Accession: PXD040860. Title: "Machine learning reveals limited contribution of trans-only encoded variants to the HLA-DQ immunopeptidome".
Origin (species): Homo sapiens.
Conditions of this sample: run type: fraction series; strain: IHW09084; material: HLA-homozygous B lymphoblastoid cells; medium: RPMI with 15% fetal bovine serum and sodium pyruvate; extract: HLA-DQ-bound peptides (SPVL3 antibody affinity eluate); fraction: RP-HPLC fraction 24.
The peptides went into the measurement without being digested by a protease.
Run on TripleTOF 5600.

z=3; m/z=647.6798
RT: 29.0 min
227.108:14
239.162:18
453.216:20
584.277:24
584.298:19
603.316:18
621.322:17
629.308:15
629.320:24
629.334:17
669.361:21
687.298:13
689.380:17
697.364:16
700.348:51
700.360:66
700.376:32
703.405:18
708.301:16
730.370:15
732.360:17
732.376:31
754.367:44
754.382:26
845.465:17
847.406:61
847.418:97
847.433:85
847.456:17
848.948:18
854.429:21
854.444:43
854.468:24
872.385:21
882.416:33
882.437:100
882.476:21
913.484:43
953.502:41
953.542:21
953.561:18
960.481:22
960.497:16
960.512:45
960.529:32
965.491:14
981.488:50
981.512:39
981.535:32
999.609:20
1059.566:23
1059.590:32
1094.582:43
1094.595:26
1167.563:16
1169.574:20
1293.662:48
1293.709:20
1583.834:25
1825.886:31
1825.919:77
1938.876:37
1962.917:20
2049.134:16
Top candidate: RPSENLGQVLFGERIEP
Probability correct: 99%
Matched intensity: 32% | Source protein: Transmembrane 9 superfamily member 2 (TM9SF2, Q99805) | Position in protein: 91-107 | Stretches of unproven order: R1-N5, G12-R14
Fragment assignments:
227.108:14 "b4-17^2"
239.162:18 "unknown"
453.216:20 "b4-17"
584.277:24 "b5"
584.298:19 "unknown"
603.316:18 "unknown"
621.322:17 "unknown"
629.308:15 "unknown"
629.320:24 "unknown"
629.334:17 "unknown"
669.361:21 "unknown"
687.298:13 "unknown"
689.380:17 "unknown"
697.364:16 "b6"
700.348:51 "unknown"
700.360:66 "y6"
700.376:32 "unknown"
703.405:18 "unknown"
708.301:16 "unknown"
730.370:15 "unknown"
732.360:17 "unknown"
732.376:31 "unknown"
754.367:44 "unknown"
754.382:26 "b7"
845.465:17 "unknown"
847.406:61 "unknown"
847.418:97 "unknown"
847.433:85 "y7"
847.456:17 "unknown"
848.948:18 "b15^2"
854.429:21 "unknown"
854.444:43 "a8"
854.468:24 "unknown"
872.385:21 "unknown"
882.416:33 "unknown"
882.437:100 "b8"
882.476:21 "unknown"
913.484:43 "b16^2"
953.502:41 "unknown"
953.542:21 "unknown"
953.561:18 "unknown"
960.481:22 "unknown"
960.497:16 "unknown"
960.512:45 "y8"
960.529:32 "unknown"
965.491:14 "unknown"
981.488:50 "unknown"
981.512:39 "b9"
981.535:32 "unknown"
999.609:20 "unknown"
1059.566:23 "unknown"
1059.590:32 "y9"
1094.582:43 "unknown"
1094.595:26 "b10"
1167.563:16 "unknown"
1169.574:20 "unknown"
1293.662:48 "unknown"
1293.709:20 "unknown"
1583.834:25 "b14"
1825.886:31 "unknown"
1825.919:77 "unknown"
1938.876:37 "unknown"
1962.917:20 "unknown"
2049.134:16 "unknown"